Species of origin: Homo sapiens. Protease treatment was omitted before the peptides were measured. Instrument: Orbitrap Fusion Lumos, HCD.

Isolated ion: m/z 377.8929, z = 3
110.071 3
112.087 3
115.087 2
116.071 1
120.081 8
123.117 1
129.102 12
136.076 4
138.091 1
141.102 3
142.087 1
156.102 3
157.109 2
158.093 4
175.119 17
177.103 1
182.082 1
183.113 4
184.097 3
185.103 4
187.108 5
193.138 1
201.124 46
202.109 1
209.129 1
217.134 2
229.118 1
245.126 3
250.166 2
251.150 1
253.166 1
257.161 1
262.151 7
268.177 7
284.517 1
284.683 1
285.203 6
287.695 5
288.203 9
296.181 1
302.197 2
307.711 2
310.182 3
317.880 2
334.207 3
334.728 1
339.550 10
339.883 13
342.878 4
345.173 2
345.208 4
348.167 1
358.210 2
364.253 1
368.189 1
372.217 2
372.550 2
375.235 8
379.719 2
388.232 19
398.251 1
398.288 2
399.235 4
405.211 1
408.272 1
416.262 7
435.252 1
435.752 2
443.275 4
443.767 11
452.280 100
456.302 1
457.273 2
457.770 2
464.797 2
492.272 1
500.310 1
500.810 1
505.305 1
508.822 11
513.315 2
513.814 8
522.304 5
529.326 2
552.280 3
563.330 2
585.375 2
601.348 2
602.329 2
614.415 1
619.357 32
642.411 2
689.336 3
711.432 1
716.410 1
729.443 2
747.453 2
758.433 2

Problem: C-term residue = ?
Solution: R = arginine.

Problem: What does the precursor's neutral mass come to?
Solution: That works out to 1130.657 Da: (m/z − 1.00728) × 3.

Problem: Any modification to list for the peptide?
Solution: No modification to report.

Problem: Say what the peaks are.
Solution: 175.119 y1, 262.151 y2, 375.235 y3, 522.304 y4, 619.357 y5, 310.182 y5(2+), 388.232 y6(2+), 452.280 y7(2+), 508.822 y8(2+), 339.550 y8(3+), 229.118 b2, 513.315 b4, 257.161 b4(2+), 157.109 y1-18, 158.093 y1-17, 245.126 y2-17, 358.210 y3-17, 601.348 y5-18, 602.329 y5-17, 758.433 y6-17, 379.719 y6-17(2+), 443.275 y7-18(2+), 443.767 y7-17(2+), 500.310 y8-17(2+), 201.124 a2, 372.217 precursor-17(3+), 285.203 internal KR, 398.288 internal LKR, 529.326 internal KRPF, 112.087 imm(R-17), 120.081 imm(F), 372.550 precursor-17(3+)+i, 500.810 y8-17(2+)+i

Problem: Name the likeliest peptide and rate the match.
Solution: DLKRPFLSR
Probability correct: 0.99